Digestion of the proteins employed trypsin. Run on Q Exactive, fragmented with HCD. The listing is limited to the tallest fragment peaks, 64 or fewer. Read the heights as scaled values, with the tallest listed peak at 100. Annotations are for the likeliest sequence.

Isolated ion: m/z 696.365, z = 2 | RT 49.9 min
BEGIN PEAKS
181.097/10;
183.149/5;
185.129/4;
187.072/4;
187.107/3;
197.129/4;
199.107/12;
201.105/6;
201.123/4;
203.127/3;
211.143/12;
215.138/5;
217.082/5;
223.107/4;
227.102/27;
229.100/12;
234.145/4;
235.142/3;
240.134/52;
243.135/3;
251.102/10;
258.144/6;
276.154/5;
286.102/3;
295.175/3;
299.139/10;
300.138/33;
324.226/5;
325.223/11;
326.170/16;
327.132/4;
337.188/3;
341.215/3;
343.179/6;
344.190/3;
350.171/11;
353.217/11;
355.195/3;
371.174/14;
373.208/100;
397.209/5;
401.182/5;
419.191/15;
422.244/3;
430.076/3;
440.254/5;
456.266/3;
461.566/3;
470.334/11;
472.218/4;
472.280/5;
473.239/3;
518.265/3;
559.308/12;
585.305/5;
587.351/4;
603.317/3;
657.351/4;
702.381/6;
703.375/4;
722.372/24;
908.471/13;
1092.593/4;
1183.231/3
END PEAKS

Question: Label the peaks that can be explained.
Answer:
mz,ion
276.15,y2 +EK
373.21,y3 +P
472.28,y4 +V
559.31,y5 +S
908.47,y8 +SYV
1092.59,y10 +AI
229.10,b2 +MP
300.14,b3 +A
371.17,b4 +A
258.14,y2-H2O
355.20,y3-H2O
201.11,a2
343.18,a4
240.13,int PAA
326.17,int VPE
350.17,int SYV
353.22,int PAAI
440.25,int PAAIS
603.32,int PAAISY

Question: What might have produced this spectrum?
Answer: MPAAISYVSVPEK (fairly confident)

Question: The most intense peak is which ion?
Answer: The peak at m/z 373.208 comes from y3, that is, the last 3 residues (PEK), charge 1+.

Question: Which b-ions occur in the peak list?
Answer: b2, b3 and b4.

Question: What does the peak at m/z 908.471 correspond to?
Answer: m/z 908.471 is labelled y8, which refers to the last 8 residues (SYVSVPEK), charge 1+.

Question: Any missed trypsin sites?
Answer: No missed cleavages.